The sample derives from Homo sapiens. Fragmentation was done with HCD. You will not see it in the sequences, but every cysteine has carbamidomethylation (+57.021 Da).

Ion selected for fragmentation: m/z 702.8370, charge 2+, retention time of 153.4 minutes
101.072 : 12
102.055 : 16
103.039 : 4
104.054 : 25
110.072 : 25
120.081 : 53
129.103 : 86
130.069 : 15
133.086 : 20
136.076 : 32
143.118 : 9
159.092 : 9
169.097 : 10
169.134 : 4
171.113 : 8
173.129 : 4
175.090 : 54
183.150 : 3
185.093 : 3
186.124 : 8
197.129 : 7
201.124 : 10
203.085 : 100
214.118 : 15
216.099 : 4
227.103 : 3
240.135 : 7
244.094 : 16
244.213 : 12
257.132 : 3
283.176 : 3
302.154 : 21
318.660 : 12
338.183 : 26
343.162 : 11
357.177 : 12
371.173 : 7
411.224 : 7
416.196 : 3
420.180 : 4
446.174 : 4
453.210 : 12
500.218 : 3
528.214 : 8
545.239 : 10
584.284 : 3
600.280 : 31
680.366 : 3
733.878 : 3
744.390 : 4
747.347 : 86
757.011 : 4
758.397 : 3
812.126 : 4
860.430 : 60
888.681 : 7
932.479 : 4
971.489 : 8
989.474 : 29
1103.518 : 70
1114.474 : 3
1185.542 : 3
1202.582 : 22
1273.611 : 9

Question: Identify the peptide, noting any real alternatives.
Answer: MAVNEIFFDRY
Assignment confidence: 0.99

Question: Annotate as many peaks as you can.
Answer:
* 102.055 = imm. E
* 104.054 = imm. M
* 120.081 = imm. F
* 136.076 = imm. Y
* 143.118 = int. AV-CO
* 171.113 = int. AV
* 175.090 = a2
* 186.124 = int. VN-CO
* 203.085 = b2
* 214.118 = int. VN
* 216.099 = int. NE-CO
* 244.094 = int. NE
* 302.154 = b3
* 338.183 = y2
* 343.162 = int. VNE
* 357.177 = int. NEI
* 416.196 = b4
* 453.210 = y3
* 528.214 = b5-NH3
* 545.239 = b5
* 600.280 = y4
* 747.347 = y5
* 860.430 = y6
* 989.474 = y7
* 1103.518 = y8
* 1202.582 = y9